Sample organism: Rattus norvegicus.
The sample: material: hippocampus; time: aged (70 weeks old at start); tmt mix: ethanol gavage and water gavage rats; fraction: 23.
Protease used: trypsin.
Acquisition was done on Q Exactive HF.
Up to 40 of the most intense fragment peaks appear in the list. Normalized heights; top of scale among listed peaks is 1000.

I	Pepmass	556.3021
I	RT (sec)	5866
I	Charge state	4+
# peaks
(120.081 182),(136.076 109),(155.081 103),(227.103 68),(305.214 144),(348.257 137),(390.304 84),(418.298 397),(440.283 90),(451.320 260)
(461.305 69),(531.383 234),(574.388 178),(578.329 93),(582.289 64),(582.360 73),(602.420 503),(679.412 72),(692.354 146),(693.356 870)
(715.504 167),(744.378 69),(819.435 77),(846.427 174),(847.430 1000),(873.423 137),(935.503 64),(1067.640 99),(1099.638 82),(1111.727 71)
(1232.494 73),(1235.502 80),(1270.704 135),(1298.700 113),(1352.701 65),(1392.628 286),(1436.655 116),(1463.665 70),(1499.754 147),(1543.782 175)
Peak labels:
  451.320 y1
  582.360 y2
  679.412 y3
  1436.655 y9
  418.298 b1
  531.383 b2
  602.420 b3
  715.504 b4
  1298.700 b9
  1543.782 b11
  390.304 a1
  1270.704 a9
  120.081 immonium F
  305.214 whole tag
Peptide matches:
- [+304.2071]-ILALAPTFEMNPMK[+304.2071] and a calcium ion in place of two protons (+37.947 Da), position not fixed by the fragments	probable
Protein: Contactin-1 (Cntn1, Q63198); Measured neutral mass: 2221.179 Da